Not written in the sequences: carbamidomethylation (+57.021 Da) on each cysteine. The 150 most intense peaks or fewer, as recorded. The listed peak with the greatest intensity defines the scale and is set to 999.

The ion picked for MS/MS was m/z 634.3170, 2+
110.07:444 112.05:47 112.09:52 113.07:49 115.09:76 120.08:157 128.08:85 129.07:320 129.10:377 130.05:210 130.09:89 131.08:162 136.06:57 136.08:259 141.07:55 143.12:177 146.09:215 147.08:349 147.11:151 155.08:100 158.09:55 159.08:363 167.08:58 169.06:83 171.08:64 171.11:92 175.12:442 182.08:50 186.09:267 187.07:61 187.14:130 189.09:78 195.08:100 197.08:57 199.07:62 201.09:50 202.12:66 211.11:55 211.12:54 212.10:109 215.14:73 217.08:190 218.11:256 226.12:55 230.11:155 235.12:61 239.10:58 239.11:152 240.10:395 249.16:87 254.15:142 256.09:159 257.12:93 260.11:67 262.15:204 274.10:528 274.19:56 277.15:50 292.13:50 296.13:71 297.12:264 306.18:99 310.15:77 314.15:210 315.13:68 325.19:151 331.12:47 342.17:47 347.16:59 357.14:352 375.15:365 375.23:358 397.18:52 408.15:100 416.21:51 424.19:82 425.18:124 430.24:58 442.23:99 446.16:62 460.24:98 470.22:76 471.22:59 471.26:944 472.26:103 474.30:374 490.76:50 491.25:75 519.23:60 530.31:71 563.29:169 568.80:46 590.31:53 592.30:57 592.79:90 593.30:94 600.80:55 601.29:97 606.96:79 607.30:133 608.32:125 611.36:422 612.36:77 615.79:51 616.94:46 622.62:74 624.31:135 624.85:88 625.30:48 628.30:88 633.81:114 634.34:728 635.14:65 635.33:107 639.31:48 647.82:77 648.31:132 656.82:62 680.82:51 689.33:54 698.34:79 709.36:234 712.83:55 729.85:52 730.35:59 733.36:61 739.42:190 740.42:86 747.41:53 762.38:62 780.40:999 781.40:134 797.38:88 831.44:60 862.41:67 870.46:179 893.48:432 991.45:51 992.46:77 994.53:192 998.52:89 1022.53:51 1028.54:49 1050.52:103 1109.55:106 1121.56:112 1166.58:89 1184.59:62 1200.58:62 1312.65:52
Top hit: TGDTIATHPGVAQ - near certain
PTMs: none
Chemical formula: C53H86N16O20
Error: -0.8 ppm
Cleavages seen: 10 of 12
Cleavage: one end was not made by the enzyme
Order not shown by the fragments: P9-V11
Ions assigned: imm H = 110.07, y1-H2O = 129.07, y1-NH3 = 130.05, a2 = 131.08, b2-H2O = 141.07, y1 = 147.08, b2 = 159.08, y2-NH3 = 201.09, y2 = 218.11, internal-PGV = 254.15, b3-H2O = 256.09, b3 = 274.10, internal-ATH = 310.15, internal-PGVA = 325.19, a4 = 347.16, b4-H2O = 357.14, b4 = 375.15, b5-H2O = 470.22, y5 = 471.26, y5 iso1 = 472.26, y6 = 608.32, y7 = 709.36, y8-H2O = 762.38, y8 = 780.40, y8 iso1 = 781.40, b8 = 797.38, y9 = 893.48, y10 = 994.53, a11 = 1022.53, b11 = 1050.52, y11 = 1109.55, b12 = 1121.56, y12 = 1166.58

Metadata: Conditions of this sample: organism: Brassica napus; material: rapeseed protein isolate; extract: alkaline extraction, acid precipitation, soluble at pH 7.2, ultrafiltration 3 kDa. Enzyme used for proteolysis: trypsin. Measured on Orbitrap Exploris 480 (HCD).